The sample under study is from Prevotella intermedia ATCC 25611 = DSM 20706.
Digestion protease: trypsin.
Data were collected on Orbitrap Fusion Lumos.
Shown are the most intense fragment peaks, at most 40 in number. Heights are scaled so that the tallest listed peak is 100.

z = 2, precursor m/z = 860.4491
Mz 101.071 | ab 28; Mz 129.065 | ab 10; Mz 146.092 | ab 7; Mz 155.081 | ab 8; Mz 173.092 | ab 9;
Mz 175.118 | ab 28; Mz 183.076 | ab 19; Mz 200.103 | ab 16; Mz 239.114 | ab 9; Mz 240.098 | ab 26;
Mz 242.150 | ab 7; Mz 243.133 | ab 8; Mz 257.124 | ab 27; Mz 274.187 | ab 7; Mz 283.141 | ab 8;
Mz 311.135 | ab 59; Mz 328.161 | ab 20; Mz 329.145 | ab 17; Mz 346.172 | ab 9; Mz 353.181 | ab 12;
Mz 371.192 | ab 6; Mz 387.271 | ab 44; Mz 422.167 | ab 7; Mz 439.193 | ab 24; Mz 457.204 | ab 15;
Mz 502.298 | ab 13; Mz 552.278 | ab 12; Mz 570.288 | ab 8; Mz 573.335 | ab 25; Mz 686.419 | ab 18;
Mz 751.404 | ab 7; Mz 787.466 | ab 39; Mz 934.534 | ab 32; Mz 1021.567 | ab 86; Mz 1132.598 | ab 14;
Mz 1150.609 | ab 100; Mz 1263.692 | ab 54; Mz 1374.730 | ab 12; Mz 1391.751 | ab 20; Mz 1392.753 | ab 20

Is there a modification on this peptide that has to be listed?
No, none to report.

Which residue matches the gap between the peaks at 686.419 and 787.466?
Difference 101.047, in line with threonine (T) (residue mass 101.048).

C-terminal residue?
Arginine, symbol R.

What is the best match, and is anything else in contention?
1. EAQQLESFTIADLVR, probability 0.99

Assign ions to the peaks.
101.071 = immonium Q, 173.092 = a2, 175.118 = y1, 183.076 = b2-H2O, 200.103 = int AQ, 242.150 = int QL, 243.133 = int LE, 257.124 = int QQ, 274.187 = y2, 311.135 = b3-H2O, 328.161 = int AQQ, 329.145 = b3, 353.181 = int QLE-H2O, 371.192 = int QLE, 387.271 = y3, 439.193 = b4-H2O, 457.204 = b4, 502.298 = y4, 552.278 = b5-H2O, 570.288 = b5, 573.335 = y5, 686.419 = y6, 751.404 = y13-H2O^2+, 787.466 = y7, 934.534 = y8, 1021.567 = y9, 1132.598 = y10-H2O, 1150.609 = y10, 1263.692 = y11, 1374.730 = y12-NH3, 1391.751 = y12, 1392.753 = y12 isotope

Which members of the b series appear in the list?
b3, b4 and b5.

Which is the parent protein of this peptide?
PqqD family protein (CTM46_08245, A0A2D3LLI3), residues 44 to 58; number of other genes with the same peptide: 6.